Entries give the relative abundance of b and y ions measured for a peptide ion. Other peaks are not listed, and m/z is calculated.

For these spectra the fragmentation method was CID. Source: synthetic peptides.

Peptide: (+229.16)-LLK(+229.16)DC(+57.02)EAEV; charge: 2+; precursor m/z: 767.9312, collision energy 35
343.254 -- 5 b1
456.338 -- 4 b2
464.815 -- 61 b4^2
544.831 -- 6 b5^2
607.239 -- 2 y5
609.352 -- 40 b6^2
644.870 -- 38 b7^2
709.392 -- 100 b8^2
722.266 -- 3 y6
813.596 -- 2 b3
928.623 -- 9 b4
1079.524 -- 6 y7
1192.608 -- 7 y8
1217.696 -- 1 b6

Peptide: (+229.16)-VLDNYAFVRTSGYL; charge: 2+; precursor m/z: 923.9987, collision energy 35
329.239 -- 21 b1
442.323 -- 13 b2
557.350 -- 100 b3
645.828 -- 2 y11^2
654.369 -- 17 b9^2
671.393 -- 23 b4
696.367 -- 20 y6
704.893 -- 7 b10^2
748.409 -- 9 b11^2
759.883 -- 5 y13^2
776.920 -- 17 b12^2
795.436 -- 12 y7
834.456 -- 19 b5
858.451 -- 51 b13^2
905.493 -- 26 b6
942.504 -- 13 y8
1013.541 -- 18 y9
1052.561 -- 25 b7
1151.630 -- 18 b8
1176.605 -- 13 y10
1290.648 -- 95 y11
1307.731 -- 1 b9
1405.675 -- 17 y12
1408.779 -- 2 b10
1518.759 -- 27 y13

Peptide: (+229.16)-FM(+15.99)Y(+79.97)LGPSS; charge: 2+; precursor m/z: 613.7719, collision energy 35
290.135 -- 23 y3
347.156 -- 22 y4
460.240 -- 9 y5
524.274 -- 2 b2
703.270 -- 2 y6
767.304 -- 12 b3
880.388 -- 61 b4
937.409 -- 100 b5

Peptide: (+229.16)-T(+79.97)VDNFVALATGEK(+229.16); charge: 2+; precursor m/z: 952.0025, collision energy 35
376.276 -- 100 y1
411.184 -- 14 b1
424.258 -- 2 y6^2
459.777 -- 5 y7^2
505.318 -- 13 y2
509.311 -- 6 y8^2
510.253 -- 4 b2
562.340 -- 42 y3
582.845 -- 4 y9^2
625.280 -- 47 b3
639.866 -- 13 y10^2
663.387 -- 39 y4
697.380 -- 6 y11^2
734.425 -- 63 y5
739.323 -- 23 b4
847.509 -- 43 y6
886.391 -- 31 b5
918.546 -- 91 y7
985.459 -- 34 b6
1017.614 -- 32 y8
1056.496 -- 22 b7
1164.683 -- 21 y9
1169.581 -- 27 b8
1240.618 -- 15 b9
1278.725 -- 87 y10
1341.665 -- 12 b10
1393.752 -- 21 y11
1398.687 -- 6 b11
1492.821 -- 31 y12
1527.729 -- 28 b12

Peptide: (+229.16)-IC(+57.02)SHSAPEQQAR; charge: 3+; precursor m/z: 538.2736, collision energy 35
343.254 -- 1 b1
364.688 -- 51 y6^2
374.215 -- 2 y3
400.206 -- 4 y7^2
407.708 -- 42 b5^2
443.226 -- 25 b6^2
443.723 -- 15 y8^2
491.753 -- 3 b7^2
502.273 -- 12 y4
503.285 -- 9 b2
512.252 -- 2 y9^2
555.768 -- 5 y10^2
590.317 -- 10 b3
620.303 -- 2 b9^2
631.316 -- 4 y5
684.332 -- 4 b10^2
719.851 -- 3 b11^2
727.376 -- 6 b4
728.369 -- 100 y6
799.406 -- 16 y7
814.408 -- 2 b5
885.445 -- 8 b6
886.438 -- 21 y8

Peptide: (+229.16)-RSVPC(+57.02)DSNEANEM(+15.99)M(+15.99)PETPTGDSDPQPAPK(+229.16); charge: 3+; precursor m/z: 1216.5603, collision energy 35
376.276 -- 1 y1
472.745 -- 2 b6^2
473.328 -- 27 y2
544.366 -- 3 y3
572.372 -- 6 b3
573.282 -- 3 b8^2
637.803 -- 2 b9^2
641.418 -- 24 y4
719.872 -- 3 y12^2
730.344 -- 2 b11^2
770.396 -- 2 y13^2
794.865 -- 4 b12^2
829.455 -- 1 b5
866.530 -- 85 y6
868.383 -- 4 b13^2
883.444 -- 6 y15^2
941.900 -- 5 b14^2
944.482 -- 33 b6
956.962 -- 1 y16^2
981.557 -- 2 y7
990.427 -- 2 b15^2
1054.948 -- 6 b16^2
1068.589 -- 15 y8
1095.001 -- 1 y18^2
1105.472 -- 8 b17^2
1145.557 -- 3 b8
1152.022 -- 3 y19^2
1153.998 -- 3 b18^2
1183.616 -- 9 y9
1187.541 -- 1 y20^2
1204.522 -- 1 b19^2
1240.637 -- 4 y10
1274.600 -- 5 b9
1290.546 -- 19 b21^2
1334.062 -- 2 b22^2
1341.685 -- 2 y11
1345.637 -- 4 b10
1352.599 -- 5 y23^2
1391.576 -- 100 b23^2
1438.738 -- 13 y12
1440.102 -- 5 b24^2
1459.680 -- 3 b11
1504.131 -- 8 b25^2
1538.655 -- 6 y26^2
1539.785 -- 5 y13
1588.722 -- 10 b12
1636.703 -- 1 b28^2
1735.758 -- 2 b13
1765.881 -- 6 y15
1882.793 -- 3 b14

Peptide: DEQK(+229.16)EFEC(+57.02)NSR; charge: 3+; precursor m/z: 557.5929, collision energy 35
175.119 -- 2 y1
245.077 -- 8 b2
262.151 -- 3 y2
268.616 -- 1 y4^2
333.137 -- 2 y5^2
365.700 -- 24 b4^2
373.135 -- 7 b3
376.194 -- 8 y3
406.671 -- 8 y6^2
430.222 -- 26 b5^2
471.193 -- 6 y7^2
503.756 -- 77 b6^2
536.225 -- 100 y4
568.277 -- 11 b7^2
648.292 -- 6 b8^2
649.822 -- 15 y8^2
665.267 -- 66 y5
705.314 -- 6 b9^2
713.851 -- 16 y9^2
730.393 -- 5 b4
748.830 -- 7 b10^2
812.336 -- 31 y6
859.436 -- 7 b5
941.378 -- 12 y7
1006.504 -- 1 b6

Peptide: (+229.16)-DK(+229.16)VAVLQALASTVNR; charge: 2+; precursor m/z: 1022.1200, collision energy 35
345.197 -- 17 b1
489.278 -- 1 y4
576.310 -- 3 y5
606.889 -- 5 b7^2
642.408 -- 15 b8^2
647.347 -- 4 y6
698.950 -- 10 b9^2
702.455 -- 9 b2
734.469 -- 9 b10^2
760.431 -- 5 y7
801.523 -- 11 b3
828.508 -- 2 b12^2
831.468 -- 6 y8
850.025 -- 100 y14^2
872.561 -- 12 b4
935.064 -- 6 b14^2
959.527 -- 9 y9
971.629 -- 15 b5
1072.611 -- 14 y10
1084.713 -- 8 b6
1171.679 -- 7 y11
1212.772 -- 7 b7
1242.716 -- 15 y12
1283.809 -- 5 b8
1341.785 -- 7 y13
1396.893 -- 6 b9
1467.930 -- 3 b10
1554.962 -- 1 b11
1699.043 -- 6 y14
1869.121 -- 5 b14

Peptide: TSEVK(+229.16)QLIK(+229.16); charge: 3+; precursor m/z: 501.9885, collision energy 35
189.087 -- 2 b2
318.130 -- 3 b3
365.755 -- 3 y4^2
376.276 -- 48 y1
387.732 -- 10 b5^2
417.198 -- 6 b4
451.761 -- 16 b6^2
489.360 -- 100 y2
508.303 -- 7 b7^2
544.384 -- 17 y5^2
564.845 -- 42 b8^2
593.918 -- 7 y6^2
602.444 -- 17 y3
658.439 -- 3 y7^2
730.502 -- 9 y4
774.456 -- 6 b5
902.514 -- 1 b6

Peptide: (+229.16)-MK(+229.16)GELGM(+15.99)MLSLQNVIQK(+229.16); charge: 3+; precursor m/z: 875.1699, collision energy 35
359.738 -- 2 b2^2
376.276 -- 29 y1
452.770 -- 8 b4^2
504.334 -- 33 y2
509.312 -- 6 b5^2
536.340 -- 2 y7^2
537.823 -- 10 b6^2
579.856 -- 6 y8^2
611.340 -- 12 b7^2
617.418 -- 71 y3
676.861 -- 27 b8^2
701.918 -- 6 y10^2
716.487 -- 22 y4
718.469 -- 6 b2
733.403 -- 61 b9^2
775.490 -- 4 b3
776.919 -- 53 b10^2
803.947 -- 8 y12^2
830.530 -- 69 y5
833.461 -- 29 b11^2
860.489 -- 6 y13^2
897.490 -- 43 b12^2
904.533 -- 4 b4
953.521 -- 6 y15^2
954.511 -- 69 b13^2
958.588 -- 37 y6
1004.046 -- 100 b14^2
1017.617 -- 6 b5
1060.588 -- 41 b15^2
1071.672 -- 14 y7
1074.638 -- 4 b6
1124.617 -- 24 b16^2
1132.150 -- 2 y16^2
1158.704 -- 29 y8
1221.674 -- 4 b7
1271.788 -- 6 y9
1352.714 -- 4 b8
1402.829 -- 2 y10
1465.798 -- 4 b9

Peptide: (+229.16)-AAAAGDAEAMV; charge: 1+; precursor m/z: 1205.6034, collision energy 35
372.244 -- 7 b2
443.282 -- 12 b3
514.319 -- 14 b4
571.340 -- 6 b5
686.367 -- 94 b6
757.404 -- 27 b7
886.447 -- 82 b8
905.403 -- 1 y10
957.484 -- 100 b9
1088.524 -- 88 b10

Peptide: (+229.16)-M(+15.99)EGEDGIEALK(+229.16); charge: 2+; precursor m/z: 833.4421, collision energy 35
376.276 -- 2 y1
560.397 -- 2 y3
802.524 -- 100 y5
807.339 -- 4 b5
859.545 -- 7 y6
1160.636 -- 1 y9

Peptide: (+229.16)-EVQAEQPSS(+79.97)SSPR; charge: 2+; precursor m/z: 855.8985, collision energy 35
272.172 -- 19 y2
350.637 -- 1 y6^2
359.204 -- 37 y3
399.163 -- 2 y7^2
446.236 -- 30 y4
458.281 -- 27 b2
527.714 -- 2 y9^2
563.232 -- 4 y10^2
586.340 -- 42 b3
613.234 -- 10 y5
627.262 -- 8 y11^2
657.377 -- 26 b4
676.796 -- 7 y12^2
700.266 -- 29 y6
786.419 -- 82 b5
797.319 -- 79 y7
914.478 -- 100 b6
925.378 -- 2 y8
1011.531 -- 8 b7
1054.420 -- 3 y9
1098.563 -- 12 b8
1125.457 -- 13 y10
1265.561 -- 1 b9
1352.584 -- 8 y12
1439.625 -- 7 b11
1536.678 -- 11 b12